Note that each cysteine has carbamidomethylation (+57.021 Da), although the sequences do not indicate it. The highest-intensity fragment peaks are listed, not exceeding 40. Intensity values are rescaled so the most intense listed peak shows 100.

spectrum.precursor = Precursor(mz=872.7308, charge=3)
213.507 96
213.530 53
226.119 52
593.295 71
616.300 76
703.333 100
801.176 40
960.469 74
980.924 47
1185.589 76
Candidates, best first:
  WGLGLDDEGSSQGEPQSK(ac)SPQESR | 60%
Observed mass: 2615.171 Da
Fragment matches:
213.507 96 = n/a
213.530 53 = n/a
226.119 52 = int. PQ
593.295 71 = y10^2
616.300 76 = y5
703.333 100 = y6
801.176 40 = n/a
960.469 74 = y8
980.924 47 = n/a
1185.589 76 = y10

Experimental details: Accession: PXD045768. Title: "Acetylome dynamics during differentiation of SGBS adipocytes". The sample under study is from Homo sapiens. Conditions of this sample: strain: SGBS; material: differentiating adipocytes (cells); treatment: adipogenic differentiation; extract: acetyl-lysine immunoaffinity enriched peptides. The protease used was trypsin. Measured on Q Exactive HF.